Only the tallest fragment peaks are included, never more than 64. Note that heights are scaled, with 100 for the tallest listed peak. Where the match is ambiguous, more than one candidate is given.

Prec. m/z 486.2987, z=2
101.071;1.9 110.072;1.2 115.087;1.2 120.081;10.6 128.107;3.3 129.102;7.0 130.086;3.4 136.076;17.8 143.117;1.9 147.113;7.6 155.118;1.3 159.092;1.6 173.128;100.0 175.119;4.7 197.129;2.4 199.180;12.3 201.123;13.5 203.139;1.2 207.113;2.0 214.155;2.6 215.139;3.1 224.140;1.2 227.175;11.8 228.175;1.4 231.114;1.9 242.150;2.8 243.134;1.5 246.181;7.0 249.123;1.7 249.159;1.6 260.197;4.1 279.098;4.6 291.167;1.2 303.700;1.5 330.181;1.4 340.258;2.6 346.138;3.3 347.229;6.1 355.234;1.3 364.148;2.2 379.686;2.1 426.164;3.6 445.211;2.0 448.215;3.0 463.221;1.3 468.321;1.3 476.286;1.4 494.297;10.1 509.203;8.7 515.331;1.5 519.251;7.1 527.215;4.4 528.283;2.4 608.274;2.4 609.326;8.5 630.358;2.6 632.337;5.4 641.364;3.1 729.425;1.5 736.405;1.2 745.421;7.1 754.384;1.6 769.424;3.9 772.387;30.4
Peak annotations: y1 (175.119), a2 (199.180), b2 (227.175), b3 (340.258), y4 (448.215), y5 (519.251), y6 (632.337), y7 (745.421)
What it could be:
- LLLLAGTDR (90%)
PTMs: none; Precursor error: +1.8 ppm; Precursor neutral mass: 970.583 Da; Order taken from the database: G6-D8

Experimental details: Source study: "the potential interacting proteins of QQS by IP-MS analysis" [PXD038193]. Organism of origin: Arabidopsis thaliana. The sample: material: anthers; time: flower stage 12-15; genotype: wild type; extract: anti-FLAG immunoprecipitation. Proteins were subjected to digestion with trypsin. Fragmentation: HCD; instrument: LTQ.